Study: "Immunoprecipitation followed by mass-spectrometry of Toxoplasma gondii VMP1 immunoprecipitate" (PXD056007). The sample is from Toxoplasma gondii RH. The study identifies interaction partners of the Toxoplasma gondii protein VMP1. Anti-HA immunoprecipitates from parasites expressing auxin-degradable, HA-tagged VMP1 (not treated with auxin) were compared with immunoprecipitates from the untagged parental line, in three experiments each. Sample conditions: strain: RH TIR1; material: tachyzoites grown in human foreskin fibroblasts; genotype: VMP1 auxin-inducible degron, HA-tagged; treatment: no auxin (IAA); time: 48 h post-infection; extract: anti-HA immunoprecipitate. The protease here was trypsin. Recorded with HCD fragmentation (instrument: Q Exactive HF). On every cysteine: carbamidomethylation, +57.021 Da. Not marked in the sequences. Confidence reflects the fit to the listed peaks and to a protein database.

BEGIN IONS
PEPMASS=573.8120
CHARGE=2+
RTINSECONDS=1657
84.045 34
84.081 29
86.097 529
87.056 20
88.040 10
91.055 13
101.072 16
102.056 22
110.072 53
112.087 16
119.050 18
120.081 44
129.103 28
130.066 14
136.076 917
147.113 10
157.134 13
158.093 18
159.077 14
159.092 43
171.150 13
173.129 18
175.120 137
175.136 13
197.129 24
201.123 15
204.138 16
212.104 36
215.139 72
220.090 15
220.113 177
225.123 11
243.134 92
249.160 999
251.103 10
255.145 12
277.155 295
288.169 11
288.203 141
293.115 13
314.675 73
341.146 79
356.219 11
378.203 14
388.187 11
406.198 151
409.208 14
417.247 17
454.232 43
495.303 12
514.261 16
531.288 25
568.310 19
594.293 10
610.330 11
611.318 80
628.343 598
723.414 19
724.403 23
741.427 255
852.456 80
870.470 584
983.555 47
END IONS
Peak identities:
* 175.120 = y1
* 288.203 = y2
* 417.247 = y3
* 531.288 = y4
* 628.343 = y5
* 314.675 = y5^2
* 741.427 = y6
* 870.470 = y7
* 983.555 = y8
* 277.155 = b2
* 406.198 = b3
* 158.093 = y1-17
* 514.261 = y4-17
* 610.330 = y5-18
* 611.318 = y5-17
* 723.414 = y6-18
* 724.403 = y6-17
* 852.456 = y7-18
* 388.187 = b3-18
* 249.160 = a2
* 378.203 = a3
* 212.104 = int PN
* 215.139 = int IE-28
* 225.123 = int IE-18
* 243.134 = int IE
* 341.146 = int PNE
* 356.219 = int IEL
* 454.232 = int ELPN
* 84.045 = immonium E-18
* 86.097 = immonium L/I
* 87.056 = immonium N
* 102.056 = immonium E
* 112.087 = immonium R-17
* 136.076 = immonium Y
Interpretation: YIELPNELR
Posterior probability: 0.99
Elemental formula: C52H83N13O16 | Calculated monoisotopic mass: 1145.6081 Da | Precursor mass error: +1.2 ppm | Share of listed intensity explained: 89% | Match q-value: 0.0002